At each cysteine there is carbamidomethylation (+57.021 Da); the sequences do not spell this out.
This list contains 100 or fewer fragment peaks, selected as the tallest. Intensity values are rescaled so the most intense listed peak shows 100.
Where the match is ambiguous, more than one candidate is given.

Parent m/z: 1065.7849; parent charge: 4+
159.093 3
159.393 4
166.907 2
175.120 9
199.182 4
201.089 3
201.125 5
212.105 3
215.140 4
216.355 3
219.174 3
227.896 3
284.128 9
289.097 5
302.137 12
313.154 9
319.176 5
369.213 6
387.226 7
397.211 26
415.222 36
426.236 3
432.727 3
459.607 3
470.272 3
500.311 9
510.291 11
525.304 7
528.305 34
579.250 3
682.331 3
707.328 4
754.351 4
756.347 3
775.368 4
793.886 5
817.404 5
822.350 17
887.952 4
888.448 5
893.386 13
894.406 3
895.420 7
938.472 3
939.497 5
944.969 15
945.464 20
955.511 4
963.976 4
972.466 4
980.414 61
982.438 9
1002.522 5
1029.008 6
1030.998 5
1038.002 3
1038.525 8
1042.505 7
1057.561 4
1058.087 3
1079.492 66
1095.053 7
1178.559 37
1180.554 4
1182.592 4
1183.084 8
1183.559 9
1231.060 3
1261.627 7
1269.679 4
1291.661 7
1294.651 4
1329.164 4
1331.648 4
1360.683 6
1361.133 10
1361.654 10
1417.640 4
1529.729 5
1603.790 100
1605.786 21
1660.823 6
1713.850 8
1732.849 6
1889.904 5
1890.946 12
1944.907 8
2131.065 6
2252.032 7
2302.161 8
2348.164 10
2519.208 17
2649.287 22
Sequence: EATLIPSSRPPASDFMSSSLLIDIQPNTLVVSADQEMSGR (prob. 90%)
PTMs: none | Chemical formula: C182H299N49O64S2 | Precursor error: +0.4 ppm | Matched intensity: 59% | Bonds covered: 17 of 39 | From protein: Synaptopodin (SYNPO, Q8N3V7) | Residues: 417-456 | Taxon: Homo sapiens | Measured neutral mass: 4259.110 Da | Order not shown by the fragments: E1-A2, P6-R9, P10-L20, L21-Q25, P26-T28, E36-M37, S38-G39
Matched peaks: 175.12 -> y1+, 201.09 -> b2+, 201.13 -> SL internal, 212.11 -> PN internal, 215.14 -> TL internal, 284.13 -> b3-H2O+, 302.14 -> b3+, 313.15 -> PNT internal, 319.18 -> y3+, 387.23 -> a4+, 397.21 -> b4-H2O+, 415.22 -> b4+, 426.24 -> PNTL internal, 500.31 -> a5+, 510.29 -> b5-H2O+, 525.30 -> PNTLV internal, 528.31 -> b5+, 579.25 -> y5+, 707.33 -> y6+, 793.89 -> y15-NH3++, 822.35 -> y7+, 893.39 -> y8+, 955.51 -> b9+, 972.47 -> b19-H2O++, 980.41 -> y9+, 1029.01 -> b20-H2O++, 1038.00 -> b20++, 1079.49 -> y10+, 1178.56 -> y11+, 1291.66 -> y12+, 1329.16 -> b25++, 1603.79 -> y15+, 1713.85 -> y16-H2O+, 1944.91 -> b19-NH3+

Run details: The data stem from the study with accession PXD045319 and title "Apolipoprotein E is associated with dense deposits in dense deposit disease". The sample was obtained from Homo sapiens. Proteolysis: trypsin.